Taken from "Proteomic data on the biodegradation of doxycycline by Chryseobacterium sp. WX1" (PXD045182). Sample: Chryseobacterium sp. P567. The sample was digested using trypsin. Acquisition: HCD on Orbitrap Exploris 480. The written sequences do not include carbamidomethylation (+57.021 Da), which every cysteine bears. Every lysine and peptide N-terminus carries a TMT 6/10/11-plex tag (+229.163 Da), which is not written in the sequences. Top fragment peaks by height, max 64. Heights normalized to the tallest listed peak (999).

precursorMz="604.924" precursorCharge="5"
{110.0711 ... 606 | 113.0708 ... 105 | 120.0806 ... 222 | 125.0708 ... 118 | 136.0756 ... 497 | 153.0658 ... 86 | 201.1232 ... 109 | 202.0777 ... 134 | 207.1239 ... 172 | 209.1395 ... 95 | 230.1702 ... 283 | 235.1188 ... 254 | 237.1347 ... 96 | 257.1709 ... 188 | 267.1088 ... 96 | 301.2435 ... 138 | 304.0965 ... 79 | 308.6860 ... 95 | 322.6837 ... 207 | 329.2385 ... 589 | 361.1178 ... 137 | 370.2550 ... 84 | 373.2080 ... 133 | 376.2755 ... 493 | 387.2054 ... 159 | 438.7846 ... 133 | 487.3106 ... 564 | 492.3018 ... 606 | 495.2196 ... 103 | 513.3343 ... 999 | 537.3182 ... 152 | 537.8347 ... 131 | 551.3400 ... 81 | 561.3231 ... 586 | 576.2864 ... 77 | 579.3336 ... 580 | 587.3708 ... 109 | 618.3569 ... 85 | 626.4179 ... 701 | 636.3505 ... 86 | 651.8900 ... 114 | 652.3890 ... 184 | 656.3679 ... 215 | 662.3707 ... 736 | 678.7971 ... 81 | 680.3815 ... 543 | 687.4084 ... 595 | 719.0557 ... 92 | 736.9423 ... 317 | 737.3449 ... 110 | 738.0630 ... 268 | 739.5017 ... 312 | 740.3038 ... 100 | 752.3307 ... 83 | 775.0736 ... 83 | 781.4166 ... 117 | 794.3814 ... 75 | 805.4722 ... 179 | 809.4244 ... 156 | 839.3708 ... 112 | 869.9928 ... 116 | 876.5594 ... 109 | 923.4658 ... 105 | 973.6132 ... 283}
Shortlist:
1. VYSTEGGMDIEHVAEVTPHLIHK, probability 99%
Elemental formula: C129[13C]8H216N32[15N]2O40S
Share of listed intensity explained: 85%
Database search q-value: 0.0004
Residues the ladder does not order: D9-I10
Fragment assignments: 513.3343 y(2), 662.3707 b(4)-H2O, 626.4179 y(3), 110.0711 imm. H, 492.3018 b(2), 687.4084 y(10)++, 329.2385 b(1), 561.3231 b(3)-H2O, 579.3336 b(3), 487.3106 y(6)++, 680.3815 b(4), 136.0756 imm. Y, 376.2755 y(1), 736.9423 y(11)++, 739.5017 y(4), 230.1702 tag ion, 973.6132 y(6), 738.0630 y(18)+++, 235.1188 internal PH, 656.3679 y(15)+++, 257.1709 y(2)++, 652.3890 a(4), 805.4722 y(12)++, 207.1239 internal PH-CO, 809.4244 b(5), 537.3182 y(12)+++, 301.2435 a(1), 361.1178 internal GGMD, 438.7846 y(5)++, 537.8347 y(7)++, 869.9928 y(13)++, 651.8900 y(9)++, 587.3708 y(8)++, 201.1232 internal VT, 876.5594 y(5), 923.4658 b(7), 495.2196 internal DIEH, 267.1088 internal EH, 237.1347 internal HV, 209.1395 internal HV-CO, 719.0557 y(17)+++, 370.2550 y(4)++, 551.3400 a(3), 304.0965 internal GMD